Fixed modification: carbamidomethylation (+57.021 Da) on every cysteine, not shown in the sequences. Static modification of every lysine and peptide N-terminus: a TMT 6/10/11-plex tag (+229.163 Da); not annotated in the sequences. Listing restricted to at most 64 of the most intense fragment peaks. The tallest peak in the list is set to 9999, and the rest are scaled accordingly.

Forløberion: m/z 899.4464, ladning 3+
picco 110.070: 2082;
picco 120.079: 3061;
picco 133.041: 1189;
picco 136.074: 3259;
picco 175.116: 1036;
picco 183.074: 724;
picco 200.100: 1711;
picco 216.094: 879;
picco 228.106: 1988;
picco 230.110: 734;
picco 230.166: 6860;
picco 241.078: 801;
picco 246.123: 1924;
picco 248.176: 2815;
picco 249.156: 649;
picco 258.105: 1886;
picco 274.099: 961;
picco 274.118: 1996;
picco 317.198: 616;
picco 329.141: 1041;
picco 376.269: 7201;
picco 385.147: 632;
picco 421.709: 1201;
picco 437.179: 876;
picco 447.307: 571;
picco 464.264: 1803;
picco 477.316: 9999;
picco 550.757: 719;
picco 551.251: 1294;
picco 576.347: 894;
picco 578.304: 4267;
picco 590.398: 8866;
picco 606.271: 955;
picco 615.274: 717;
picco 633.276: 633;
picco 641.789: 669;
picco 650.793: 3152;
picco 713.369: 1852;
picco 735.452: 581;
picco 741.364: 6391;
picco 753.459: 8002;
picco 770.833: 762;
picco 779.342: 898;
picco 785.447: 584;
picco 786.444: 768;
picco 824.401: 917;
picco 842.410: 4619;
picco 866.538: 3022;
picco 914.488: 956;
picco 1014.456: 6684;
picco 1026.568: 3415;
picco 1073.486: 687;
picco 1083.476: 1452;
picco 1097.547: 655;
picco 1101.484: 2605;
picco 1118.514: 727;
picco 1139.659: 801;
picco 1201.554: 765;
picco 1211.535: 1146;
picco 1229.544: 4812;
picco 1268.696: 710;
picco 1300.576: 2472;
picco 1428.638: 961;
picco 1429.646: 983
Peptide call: SFNYTGDSQAQELCLYLTK, probability 0.99
PTMs: only the fixed ones | Chemical formula: C114[13C]8H188N26[15N]2O38S | Monoisotopic mass: 2695.3569 Da | Protein: Gamma-tubulin complex component 2 (Tubgcp2, Q921G8) | Position in protein: 363-381 | Observed mass: 2695.317 Da | Residues whose order the peaks leave open: G6-D7
Peak labels: 120.079 immonium F, 133.041 immonium C(cam), 136.074 immonium Y, 200.100 internal QA, 216.094 internal SQ, 230.110 internal QE-CO, 230.166 whole tag, 246.123 internal LC-CO, 258.105 internal QE, 274.099 internal TGD, 274.118 internal LC, 317.198 b1, 329.141 internal AQE, 376.269 y1, 437.179 internal CLY, 464.264 b2, 477.316 y2, 578.304 b3, 590.398 y3, 713.369 a4, 735.452 y4-H2O, 741.364 b4, 753.459 y4, 824.401 b5-H2O, 842.410 b5, 866.538 y5, 1014.456 b7, 1026.568 y6, 1073.486 a8, 1083.476 b8-H2O, 1101.484 b8, 1139.659 y7, 1201.554 a9, 1211.535 b9-H2O, 1229.544 b9, 1268.696 y8, 1300.576 b10, 1428.638 b11, 1429.646 b11 iso1

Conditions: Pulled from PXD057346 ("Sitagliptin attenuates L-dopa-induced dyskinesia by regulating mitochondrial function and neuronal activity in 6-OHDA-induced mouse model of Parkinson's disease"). Sample organism: Mus musculus. Sample conditions: run type: fraction series; material: striatum; mixed conditions: vehicle + L-dopa and sitagliptin + L-dopa; fraction: fraction 07. The proteins were cleaved with trypsin. The instrument in this experiment was Orbitrap Exploris 240; ions were fragmented by HCD.